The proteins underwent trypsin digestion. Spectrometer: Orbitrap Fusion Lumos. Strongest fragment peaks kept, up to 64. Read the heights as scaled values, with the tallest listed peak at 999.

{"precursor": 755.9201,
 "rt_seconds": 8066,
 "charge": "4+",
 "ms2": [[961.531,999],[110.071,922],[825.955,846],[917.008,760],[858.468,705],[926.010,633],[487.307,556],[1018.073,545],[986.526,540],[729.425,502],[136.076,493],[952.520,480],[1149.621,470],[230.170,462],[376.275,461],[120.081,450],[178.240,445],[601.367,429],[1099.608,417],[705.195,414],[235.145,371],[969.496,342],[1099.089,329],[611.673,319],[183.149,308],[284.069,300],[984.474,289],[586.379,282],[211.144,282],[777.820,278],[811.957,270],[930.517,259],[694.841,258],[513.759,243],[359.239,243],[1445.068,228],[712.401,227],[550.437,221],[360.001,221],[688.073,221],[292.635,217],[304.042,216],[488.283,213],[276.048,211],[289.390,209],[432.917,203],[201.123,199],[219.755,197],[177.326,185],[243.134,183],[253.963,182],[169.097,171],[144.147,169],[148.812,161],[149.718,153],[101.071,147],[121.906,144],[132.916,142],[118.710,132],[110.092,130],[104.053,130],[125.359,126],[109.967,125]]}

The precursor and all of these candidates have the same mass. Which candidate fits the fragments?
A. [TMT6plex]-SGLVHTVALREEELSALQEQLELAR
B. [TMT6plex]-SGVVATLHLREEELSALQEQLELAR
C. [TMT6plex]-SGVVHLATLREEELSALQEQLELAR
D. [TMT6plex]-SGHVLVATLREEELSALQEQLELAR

The answer is A.

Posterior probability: 0.99
Assignments: y3 at 359.239, y4 at 488.283, y5 at 601.367, y6 at 729.425, y7 at 858.468, y8 at 986.526, y9 at 1099.608, y19++ at 1099.089, y20++ at 1149.621, b3 at 487.307, b4 at 586.379, b13++ at 825.955, b15++ at 926.010, b16++ at 961.531, b17++ at 1018.073, y6-NH3 at 712.401, y8-NH3 at 969.496, b15-H2O++ at 917.008, b16-H2O++ at 952.520, int(TV) at 201.123, int(EL) at 243.134, imm. Q at 101.071, imm. H at 110.071, cleaved tag at 230.170